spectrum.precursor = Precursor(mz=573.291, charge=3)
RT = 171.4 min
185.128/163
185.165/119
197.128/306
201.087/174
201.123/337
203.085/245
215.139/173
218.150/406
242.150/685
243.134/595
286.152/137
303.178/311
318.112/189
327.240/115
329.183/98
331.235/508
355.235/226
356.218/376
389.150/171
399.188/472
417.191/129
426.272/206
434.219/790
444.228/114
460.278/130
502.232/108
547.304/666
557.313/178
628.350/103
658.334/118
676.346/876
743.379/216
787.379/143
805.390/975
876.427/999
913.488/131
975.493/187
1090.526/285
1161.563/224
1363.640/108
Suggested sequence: AAVIAMADVAEEIMQR [99%]
Modified residues: none
Calculated monoisotopic mass: 1716.8539 Da
Explained intensity: 77%
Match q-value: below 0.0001
Species: Chlorobaculum tepidum
Measured neutral mass: 1716.851 Da
Annotated peaks: 876.43 y7, 805.39 y6, 676.35 y5, 434.22 y3, 242.15 b3, 547.30 y4, 243.13 internal EI, 303.18 y2, 1090.53 y9, 203.09 internal AM, 355.24 b4, 1161.56 y10, 743.38 b8, 426.27 b5, 318.11 internal MAD, 975.49 y8, 557.31 b6, 201.09 internal AE, 215.14 internal EI-CO, 389.15 internal AMAD, 185.13 internal IA, 787.38 y6-H2O, 286.15 y2-NH3, 913.49 b10, 417.19 y3-NH3, 658.33 y5-H2O, 327.24 a4, 502.23 internal EIMQ, 1363.64 y12, 628.35 b7

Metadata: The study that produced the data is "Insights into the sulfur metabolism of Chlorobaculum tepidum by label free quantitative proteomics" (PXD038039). The sample was taken from Chlorobaculum tepidum TLS. Sample details: material: whole cell lysate; time: 20 hours post incubation. The enzyme used for digestion was trypsin. Acquired with HCD fragmentation.